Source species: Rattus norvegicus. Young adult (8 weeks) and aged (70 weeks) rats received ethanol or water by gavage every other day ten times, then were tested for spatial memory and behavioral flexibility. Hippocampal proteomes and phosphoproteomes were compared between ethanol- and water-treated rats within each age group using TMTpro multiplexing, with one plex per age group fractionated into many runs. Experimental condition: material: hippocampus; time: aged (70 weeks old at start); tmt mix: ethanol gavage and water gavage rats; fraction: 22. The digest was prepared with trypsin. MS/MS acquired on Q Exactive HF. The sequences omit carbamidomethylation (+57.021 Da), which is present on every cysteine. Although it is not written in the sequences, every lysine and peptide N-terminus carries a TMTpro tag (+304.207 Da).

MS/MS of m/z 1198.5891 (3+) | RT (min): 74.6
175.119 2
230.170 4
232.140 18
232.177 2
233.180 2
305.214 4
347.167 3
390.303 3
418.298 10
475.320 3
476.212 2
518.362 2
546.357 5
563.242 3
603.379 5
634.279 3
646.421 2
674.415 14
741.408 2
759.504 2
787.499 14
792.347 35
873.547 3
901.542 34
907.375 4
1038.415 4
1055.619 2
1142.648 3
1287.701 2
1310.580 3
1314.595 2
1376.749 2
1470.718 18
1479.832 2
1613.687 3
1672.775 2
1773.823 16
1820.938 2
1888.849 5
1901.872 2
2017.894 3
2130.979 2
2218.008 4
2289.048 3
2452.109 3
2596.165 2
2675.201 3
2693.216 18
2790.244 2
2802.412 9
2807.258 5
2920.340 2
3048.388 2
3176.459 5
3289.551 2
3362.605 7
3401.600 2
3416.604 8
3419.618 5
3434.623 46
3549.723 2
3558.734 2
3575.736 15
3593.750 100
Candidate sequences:
- LGAGALNPGSYASLEDTSDKMDGTASEDGR (confident)
PTMs: only the fixed ones; Chemical formula: C137[13C]14H243N37[15N]4O57S; Calculated monoisotopic mass: 3592.7448 Da; Mass error: +0.2 ppm; From protein: CLIP-associating protein 2 (Clasp2, Q99JD4); Position in protein: 401-430; Neutral mass: 3592.745 Da; Order not shown by the fragments: S18-D19, G23-T24
Explained peaks: 175.119 -> y1, 232.140 -> y2, 305.214 -> cleaved tag, 347.167 -> y3, 390.303 -> a1, 418.298 -> b1, 475.320 -> b2, 476.212 -> y4, 518.362 -> a3, 546.357 -> b3, 563.242 -> y5, 603.379 -> b4, 634.279 -> y6, 646.421 -> a5, 674.415 -> b5, 759.504 -> a6, 787.499 -> b6, 792.347 -> y8, 873.547 -> a7, 901.542 -> b7, 907.375 -> y9, 1038.415 -> y10, 1055.619 -> b9, 1142.648 -> b10, 1287.701 -> b11-H2O, 1376.749 -> b12, 1470.718 -> y11, 1672.775 -> y13, 1773.823 -> y14, 1820.938 -> b16, 1888.849 -> y15, 2017.894 -> y16, 2130.979 -> y17, 2218.008 -> y18, 2289.048 -> y19, 2452.109 -> y20, 2596.165 -> y22, 2675.201 -> y23-H2O, 2693.216 -> y23, 2790.244 -> y24-NH3, 2802.412 -> b22, 2807.258 -> y24, 2920.340 -> y25, 3048.388 -> y27, 3176.459 -> y29, 3362.605 -> b28, 3401.600 -> b29-H2O, 3419.618 -> b29, 3593.750 -> p